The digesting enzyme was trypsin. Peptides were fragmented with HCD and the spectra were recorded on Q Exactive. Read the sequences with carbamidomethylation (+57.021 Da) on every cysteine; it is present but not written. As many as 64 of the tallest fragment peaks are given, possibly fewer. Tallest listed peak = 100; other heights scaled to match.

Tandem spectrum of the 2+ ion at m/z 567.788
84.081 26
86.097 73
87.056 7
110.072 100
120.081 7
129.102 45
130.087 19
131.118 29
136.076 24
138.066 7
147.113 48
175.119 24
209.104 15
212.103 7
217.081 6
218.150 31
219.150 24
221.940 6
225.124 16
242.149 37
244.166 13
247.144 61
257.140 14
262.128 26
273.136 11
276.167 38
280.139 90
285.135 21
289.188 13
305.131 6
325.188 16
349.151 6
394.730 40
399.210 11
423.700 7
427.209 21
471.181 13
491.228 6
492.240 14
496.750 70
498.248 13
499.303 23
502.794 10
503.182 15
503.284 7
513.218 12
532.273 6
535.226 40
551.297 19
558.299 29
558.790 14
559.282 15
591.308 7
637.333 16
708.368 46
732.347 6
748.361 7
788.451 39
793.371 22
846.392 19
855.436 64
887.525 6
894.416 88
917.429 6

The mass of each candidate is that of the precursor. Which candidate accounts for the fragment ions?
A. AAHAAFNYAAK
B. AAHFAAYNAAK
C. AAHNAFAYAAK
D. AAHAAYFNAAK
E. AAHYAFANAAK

Option B, AAHFAAYNAAK. Match counts for b and y ions: 10 for A, 15 for B, 10 for C, 11 for D and 11 for E.

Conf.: 0.99
Annotated peaks:
84.08	immonium K-17
87.06	immonium N
110.07	immonium H
120.08	immonium F
129.10	y1-18
130.09	y1-17
136.08	immonium Y
147.11	y1
209.10	int AH
218.15	y2
257.14	int HF-28
262.13	b3-18
280.14	b3
285.14	int HF
289.19	y3
349.15	int AYN
423.70	b8(2+)
427.21	b4
496.75	y9(2+)
498.25	b5
532.27	y10(2+)
558.79	precursor-18(2+)
559.28	precursor-17(2+)
637.33	y6
708.37	y7
732.35	b7
846.39	b8
855.44	y8
917.43	b9